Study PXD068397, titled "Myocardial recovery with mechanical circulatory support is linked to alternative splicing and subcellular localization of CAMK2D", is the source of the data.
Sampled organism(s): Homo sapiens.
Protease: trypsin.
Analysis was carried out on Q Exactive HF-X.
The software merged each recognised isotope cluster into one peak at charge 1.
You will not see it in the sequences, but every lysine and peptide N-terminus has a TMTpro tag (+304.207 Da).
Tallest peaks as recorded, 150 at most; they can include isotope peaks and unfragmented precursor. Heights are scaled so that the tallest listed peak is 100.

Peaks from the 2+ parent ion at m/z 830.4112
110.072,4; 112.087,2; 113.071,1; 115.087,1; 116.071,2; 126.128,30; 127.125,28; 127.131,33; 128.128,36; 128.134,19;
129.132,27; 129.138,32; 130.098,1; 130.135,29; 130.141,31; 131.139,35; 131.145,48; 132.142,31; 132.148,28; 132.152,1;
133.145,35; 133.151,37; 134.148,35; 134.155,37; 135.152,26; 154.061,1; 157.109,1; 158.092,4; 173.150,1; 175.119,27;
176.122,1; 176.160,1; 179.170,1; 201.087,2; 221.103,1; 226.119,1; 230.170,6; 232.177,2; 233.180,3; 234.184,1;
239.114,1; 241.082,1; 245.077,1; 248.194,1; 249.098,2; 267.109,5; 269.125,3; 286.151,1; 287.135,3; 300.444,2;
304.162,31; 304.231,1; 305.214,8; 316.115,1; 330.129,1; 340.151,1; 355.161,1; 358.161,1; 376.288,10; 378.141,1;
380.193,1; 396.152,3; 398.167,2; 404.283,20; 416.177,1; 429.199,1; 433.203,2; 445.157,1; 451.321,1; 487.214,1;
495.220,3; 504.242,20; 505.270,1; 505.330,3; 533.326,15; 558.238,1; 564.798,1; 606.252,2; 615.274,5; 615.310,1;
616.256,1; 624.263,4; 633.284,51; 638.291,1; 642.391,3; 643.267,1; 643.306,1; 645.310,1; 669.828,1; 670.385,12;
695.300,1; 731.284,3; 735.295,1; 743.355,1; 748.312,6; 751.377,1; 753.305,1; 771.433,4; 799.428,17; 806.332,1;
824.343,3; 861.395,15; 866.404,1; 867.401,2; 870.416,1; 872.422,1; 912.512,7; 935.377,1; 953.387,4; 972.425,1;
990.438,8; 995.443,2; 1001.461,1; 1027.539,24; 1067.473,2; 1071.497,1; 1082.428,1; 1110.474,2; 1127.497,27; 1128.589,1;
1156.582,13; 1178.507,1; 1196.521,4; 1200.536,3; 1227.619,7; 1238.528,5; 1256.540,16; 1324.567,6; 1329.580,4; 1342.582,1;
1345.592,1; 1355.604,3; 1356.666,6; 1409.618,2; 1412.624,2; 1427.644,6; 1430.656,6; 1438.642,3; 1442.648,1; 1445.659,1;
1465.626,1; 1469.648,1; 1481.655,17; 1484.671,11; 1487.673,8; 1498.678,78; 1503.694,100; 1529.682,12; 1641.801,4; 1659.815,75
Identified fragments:
m/z 175.119: y1 +R
m/z 304.162: y2 +E
m/z 433.203: y3 +E
m/z 504.242: y4 +A
m/z 633.284: y5 +E
m/z 748.312: y6 +D
m/z 861.395: y7 +L
m/z 990.438: y8 +E
m/z 1127.497: y9 +H
m/z 1256.540: y10 +Q[Deamidated]
m/z 404.283: b1 +V
m/z 533.326: b2 +Q[Deamidated]
m/z 670.385: b3 +H
m/z 799.428: b4 +E
m/z 912.512: b5 +L
m/z 1027.539: b6 +D
m/z 1156.582: b7 +E
m/z 1227.619: b8 +A
m/z 1356.666: b9 +E
m/z 743.355: b10 2+ +E
m/z 157.109: y1-H2O
m/z 158.092: y1-NH3
m/z 286.151: y2-H2O
m/z 287.135: y2-NH3
m/z 416.177: y3-NH3
m/z 487.214: y4-NH3
m/z 615.274: y5-H2O
m/z 616.256: y5-NH3
m/z 731.284: y6-NH3
m/z 972.425: y8-H2O
m/z 1110.474: y9-NH3
m/z 1238.528: y10-H2O
m/z 505.270: b6-H2O 2+
m/z 669.828: b9-H2O 2+
m/z 376.288: a1
m/z 505.330: a2
m/z 642.391: a3
m/z 771.433: a4
m/z 1128.589: a7
m/z 1659.815: precursor
m/z 201.087: internal EA
m/z 239.114: internal Q[Deamidated]H-CO
m/z 245.077: internal DE
m/z 267.109: internal Q[Deamidated]H
m/z 316.115: internal DEA
m/z 330.129: internal EAE
m/z 340.151: internal ELD-H2O
m/z 358.161: internal ELD
m/z 378.141: internal Q[Deamidated]HE-H2O
m/z 380.193: internal HEL
m/z 396.152: internal Q[Deamidated]HE
m/z 429.199: internal LDEA
m/z 445.157: internal DEAE
m/z 495.220: internal HELD
m/z 110.072: immonium H
m/z 112.087: immonium R-NH3
m/z 305.214: intact tag
m/z 126.128: reporter
m/z 127.125: reporter
m/z 127.131: reporter
m/z 128.128: reporter
m/z 128.134: reporter
m/z 129.132: reporter
m/z 129.138: reporter
m/z 130.135: reporter
m/z 130.141: reporter
m/z 131.139: reporter
m/z 131.145: reporter
m/z 132.142: reporter
m/z 132.148: reporter
m/z 132.152: reporter
m/z 133.145: reporter
m/z 133.151: reporter
m/z 134.148: reporter
m/z 134.155: reporter
m/z 135.152: reporter
m/z 176.122: y1 iso1
Suggested sequence: VQ[Deamidated]HELDEAEER (secure)
PTMs: deamidation on Q2
Formula: C63[13C]7H111N17[15N]2O27
Monoisotopic mass: 1658.8072 Da
Error: +0.4 ppm
Backbone bonds with an ion: 10 of 10
Observed mass: 1658.808 Da
Order not fixed by the main ion series: none